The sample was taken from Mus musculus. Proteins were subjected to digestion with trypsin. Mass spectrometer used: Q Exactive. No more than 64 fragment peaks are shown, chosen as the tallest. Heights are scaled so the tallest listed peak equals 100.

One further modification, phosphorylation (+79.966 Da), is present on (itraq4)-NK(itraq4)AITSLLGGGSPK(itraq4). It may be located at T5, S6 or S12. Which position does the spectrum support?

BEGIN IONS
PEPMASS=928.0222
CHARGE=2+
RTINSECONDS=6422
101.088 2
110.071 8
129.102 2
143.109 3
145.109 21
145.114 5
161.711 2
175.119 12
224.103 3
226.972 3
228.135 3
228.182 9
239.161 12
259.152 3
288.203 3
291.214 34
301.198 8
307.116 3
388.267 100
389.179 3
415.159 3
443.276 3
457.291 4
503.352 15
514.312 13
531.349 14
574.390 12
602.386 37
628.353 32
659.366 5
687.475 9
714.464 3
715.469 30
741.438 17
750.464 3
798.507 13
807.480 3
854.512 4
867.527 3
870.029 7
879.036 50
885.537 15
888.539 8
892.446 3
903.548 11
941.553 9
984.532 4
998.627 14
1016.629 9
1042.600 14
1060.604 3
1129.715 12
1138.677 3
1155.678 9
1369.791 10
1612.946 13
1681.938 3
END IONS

The modification is located at S12, i.e. (itraq4)-NK(itraq4)AITSLLGGGS(ph)PK(itraq4). What is seen for b(6) at 903.548, b(7) at 1016.629 and b(8) at 1129.715 fits S12 and does not fit S6. With the modification on S12 there is a fit to b(6) at 903.548, b(7) at 1016.629 and b(8) at 1129.715; with it on T5 there is not.

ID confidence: almost certain, 99%
Fragment annotation: 291.214 [y(1) +K(itraq4)] | 388.267 [y(2) +P] | 259.152 [b(1) +(itraq4)-N] | 531.349 [b(2) +K(itraq4)] | 602.386 [b(3) +A] | 715.469 [b(4) +I] | 903.548 [b(6) +TS] | 1016.629 [b(7) +L] | 1129.715 [b(8) +L] | 457.291 [y(3)-H3PO4] | 514.312 [y(4)-H3PO4] | 628.353 [y(6)-H3PO4] | 741.438 [y(7)-H3PO4] | 854.512 [y(8)-H3PO4] | 941.553 [y(9)-H3PO4] | 1042.600 [y(10)-H3PO4] | 1155.678 [y(11)-H3PO4] | 798.507 [b(5)-H2O] | 885.537 [b(6)-H2O] | 998.627 [b(7)-H2O] | 1369.791 [b(12)-H3PO4] | 503.352 [a(2)] | 574.390 [a(3)] | 687.475 [a(4)] | 879.036 [parent-H3PO4++] | 228.135 [internal-LGG] | 145.109 [tag ion]